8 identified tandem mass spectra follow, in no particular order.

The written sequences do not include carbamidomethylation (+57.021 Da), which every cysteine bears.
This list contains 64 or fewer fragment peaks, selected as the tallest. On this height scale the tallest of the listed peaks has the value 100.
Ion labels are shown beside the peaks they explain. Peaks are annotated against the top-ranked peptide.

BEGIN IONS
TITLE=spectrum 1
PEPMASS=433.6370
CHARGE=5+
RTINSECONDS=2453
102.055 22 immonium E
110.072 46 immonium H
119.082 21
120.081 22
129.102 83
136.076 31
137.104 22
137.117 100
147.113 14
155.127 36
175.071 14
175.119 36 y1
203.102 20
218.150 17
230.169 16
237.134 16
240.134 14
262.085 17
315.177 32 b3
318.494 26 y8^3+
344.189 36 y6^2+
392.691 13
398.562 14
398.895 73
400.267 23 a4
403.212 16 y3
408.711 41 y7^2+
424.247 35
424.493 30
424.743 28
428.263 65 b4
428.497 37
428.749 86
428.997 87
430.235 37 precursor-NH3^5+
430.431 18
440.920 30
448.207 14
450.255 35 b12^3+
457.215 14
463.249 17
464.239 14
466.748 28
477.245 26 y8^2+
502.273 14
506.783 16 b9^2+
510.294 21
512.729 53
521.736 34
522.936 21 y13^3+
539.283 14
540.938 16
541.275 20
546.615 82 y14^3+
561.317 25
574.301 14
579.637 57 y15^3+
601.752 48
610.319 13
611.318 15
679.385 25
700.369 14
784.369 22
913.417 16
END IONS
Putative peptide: RGTLVAEREKAHEGARPMR [high]

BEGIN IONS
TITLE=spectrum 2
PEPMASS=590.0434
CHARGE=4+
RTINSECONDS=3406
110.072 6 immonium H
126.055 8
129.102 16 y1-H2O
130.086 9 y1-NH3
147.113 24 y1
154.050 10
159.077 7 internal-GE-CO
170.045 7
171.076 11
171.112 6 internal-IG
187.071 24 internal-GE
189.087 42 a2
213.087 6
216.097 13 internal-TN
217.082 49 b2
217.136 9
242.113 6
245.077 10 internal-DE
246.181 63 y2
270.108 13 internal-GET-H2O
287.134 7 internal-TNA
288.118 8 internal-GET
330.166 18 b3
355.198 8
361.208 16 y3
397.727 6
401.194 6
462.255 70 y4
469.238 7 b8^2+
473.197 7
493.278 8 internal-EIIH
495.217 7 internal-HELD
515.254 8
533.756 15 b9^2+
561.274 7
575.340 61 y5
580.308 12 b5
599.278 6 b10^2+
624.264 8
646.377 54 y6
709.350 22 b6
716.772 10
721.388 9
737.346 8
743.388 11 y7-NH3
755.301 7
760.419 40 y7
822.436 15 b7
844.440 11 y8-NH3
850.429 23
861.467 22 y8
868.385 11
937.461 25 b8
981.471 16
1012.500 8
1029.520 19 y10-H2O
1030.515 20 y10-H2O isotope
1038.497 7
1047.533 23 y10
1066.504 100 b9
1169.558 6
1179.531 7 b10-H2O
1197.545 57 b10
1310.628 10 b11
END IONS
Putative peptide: SEIIHELDEMIGETNALTDVK [high]

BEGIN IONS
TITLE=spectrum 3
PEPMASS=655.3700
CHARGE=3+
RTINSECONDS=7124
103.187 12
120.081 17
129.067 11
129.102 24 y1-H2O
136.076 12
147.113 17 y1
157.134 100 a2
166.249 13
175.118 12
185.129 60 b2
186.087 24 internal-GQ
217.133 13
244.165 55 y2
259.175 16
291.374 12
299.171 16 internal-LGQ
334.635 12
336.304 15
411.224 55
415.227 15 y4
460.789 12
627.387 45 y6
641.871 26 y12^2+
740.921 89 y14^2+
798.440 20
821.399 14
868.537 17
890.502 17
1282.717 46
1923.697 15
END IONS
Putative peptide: ALGQNPTN[Deamidated]AEVLKVLGNPK [fairly high]

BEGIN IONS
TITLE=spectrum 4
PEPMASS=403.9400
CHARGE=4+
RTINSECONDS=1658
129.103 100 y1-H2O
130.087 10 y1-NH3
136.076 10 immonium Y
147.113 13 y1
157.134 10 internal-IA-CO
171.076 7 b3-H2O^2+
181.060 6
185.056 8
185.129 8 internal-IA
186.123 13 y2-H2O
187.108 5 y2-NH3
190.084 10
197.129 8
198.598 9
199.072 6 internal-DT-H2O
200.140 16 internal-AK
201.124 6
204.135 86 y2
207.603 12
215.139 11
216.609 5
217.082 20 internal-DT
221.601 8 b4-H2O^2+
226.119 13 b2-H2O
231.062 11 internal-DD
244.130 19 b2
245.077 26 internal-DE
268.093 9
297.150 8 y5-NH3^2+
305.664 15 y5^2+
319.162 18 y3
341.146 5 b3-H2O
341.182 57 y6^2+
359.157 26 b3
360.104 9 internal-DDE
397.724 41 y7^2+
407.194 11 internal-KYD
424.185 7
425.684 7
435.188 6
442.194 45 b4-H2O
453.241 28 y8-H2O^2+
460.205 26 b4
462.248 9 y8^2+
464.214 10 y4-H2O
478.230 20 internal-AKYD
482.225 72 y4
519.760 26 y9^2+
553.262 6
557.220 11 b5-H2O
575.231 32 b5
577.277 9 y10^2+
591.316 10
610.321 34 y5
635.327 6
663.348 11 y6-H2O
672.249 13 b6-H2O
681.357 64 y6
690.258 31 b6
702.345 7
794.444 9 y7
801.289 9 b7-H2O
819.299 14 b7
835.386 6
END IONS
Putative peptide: KDDTDDEIAKYDGK [high]

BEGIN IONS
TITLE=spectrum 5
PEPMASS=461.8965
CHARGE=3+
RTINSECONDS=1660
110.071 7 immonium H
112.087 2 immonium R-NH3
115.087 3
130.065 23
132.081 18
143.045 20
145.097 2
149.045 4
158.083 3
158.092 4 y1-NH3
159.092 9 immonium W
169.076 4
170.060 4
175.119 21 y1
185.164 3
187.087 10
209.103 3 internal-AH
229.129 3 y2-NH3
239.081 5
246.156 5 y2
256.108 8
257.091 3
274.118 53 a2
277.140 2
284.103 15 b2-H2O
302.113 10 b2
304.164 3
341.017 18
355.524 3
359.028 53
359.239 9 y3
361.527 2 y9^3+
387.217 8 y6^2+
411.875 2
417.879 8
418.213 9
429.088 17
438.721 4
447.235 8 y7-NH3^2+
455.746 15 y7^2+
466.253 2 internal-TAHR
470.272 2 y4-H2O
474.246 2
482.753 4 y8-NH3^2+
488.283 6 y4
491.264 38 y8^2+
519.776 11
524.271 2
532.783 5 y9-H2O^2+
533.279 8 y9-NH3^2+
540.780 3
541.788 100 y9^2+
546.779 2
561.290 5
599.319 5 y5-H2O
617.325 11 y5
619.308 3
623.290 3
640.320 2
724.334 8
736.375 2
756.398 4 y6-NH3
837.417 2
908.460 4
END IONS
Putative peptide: DWTAHREEIAR [high]

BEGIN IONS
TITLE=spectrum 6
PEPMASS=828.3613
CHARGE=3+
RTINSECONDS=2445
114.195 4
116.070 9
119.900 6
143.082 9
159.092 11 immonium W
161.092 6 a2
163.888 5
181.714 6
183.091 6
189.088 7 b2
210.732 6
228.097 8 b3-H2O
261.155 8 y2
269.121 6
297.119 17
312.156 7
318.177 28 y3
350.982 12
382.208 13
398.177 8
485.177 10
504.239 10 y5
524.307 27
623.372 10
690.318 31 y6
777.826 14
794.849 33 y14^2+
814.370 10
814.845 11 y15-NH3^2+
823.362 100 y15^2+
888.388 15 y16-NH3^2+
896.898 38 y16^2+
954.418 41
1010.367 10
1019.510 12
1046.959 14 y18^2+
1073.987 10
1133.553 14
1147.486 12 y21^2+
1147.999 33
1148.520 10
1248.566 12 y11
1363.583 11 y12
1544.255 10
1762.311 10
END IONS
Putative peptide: STGGSWNFGPQDSNDNKWGEGNK picked at isotope +1 [fairly high]

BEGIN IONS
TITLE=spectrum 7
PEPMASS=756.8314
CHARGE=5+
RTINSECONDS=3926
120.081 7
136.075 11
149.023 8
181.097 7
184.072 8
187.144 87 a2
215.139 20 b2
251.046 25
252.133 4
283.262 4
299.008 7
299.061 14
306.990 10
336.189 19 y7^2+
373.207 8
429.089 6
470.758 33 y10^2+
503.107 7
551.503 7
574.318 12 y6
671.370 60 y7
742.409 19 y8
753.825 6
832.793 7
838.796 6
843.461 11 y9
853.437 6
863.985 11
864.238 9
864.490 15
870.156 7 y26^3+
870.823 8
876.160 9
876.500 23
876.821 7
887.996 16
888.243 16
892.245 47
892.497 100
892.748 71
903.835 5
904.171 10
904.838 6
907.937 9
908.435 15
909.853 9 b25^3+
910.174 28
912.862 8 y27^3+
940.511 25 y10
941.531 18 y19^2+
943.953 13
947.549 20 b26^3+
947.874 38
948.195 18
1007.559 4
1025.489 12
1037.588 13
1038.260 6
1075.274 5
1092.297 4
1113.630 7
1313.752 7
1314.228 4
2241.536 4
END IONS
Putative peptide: TLNNDIM[Oxidation]LIKLSSRAVINARVSTISLPTAPPATGTK [fairly high]

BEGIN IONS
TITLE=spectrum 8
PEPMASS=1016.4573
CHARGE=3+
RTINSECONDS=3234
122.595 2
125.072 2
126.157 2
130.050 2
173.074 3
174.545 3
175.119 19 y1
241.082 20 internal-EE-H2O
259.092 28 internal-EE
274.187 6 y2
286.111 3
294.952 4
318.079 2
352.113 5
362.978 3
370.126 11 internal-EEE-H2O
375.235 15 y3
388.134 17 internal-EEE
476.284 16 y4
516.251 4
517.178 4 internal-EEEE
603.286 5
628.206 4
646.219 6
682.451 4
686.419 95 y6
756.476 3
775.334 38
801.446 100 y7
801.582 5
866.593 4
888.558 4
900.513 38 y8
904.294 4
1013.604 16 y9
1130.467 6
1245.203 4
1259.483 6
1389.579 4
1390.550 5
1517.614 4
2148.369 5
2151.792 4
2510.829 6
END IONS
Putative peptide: [Acetyl]-MLTESGDPEEEEEEEEELVDPLTTVR [fairly high]

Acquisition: The sample comes from Homo sapiens. Proteolytic enzyme: trypsin. The data were collected using HCD fragmentation.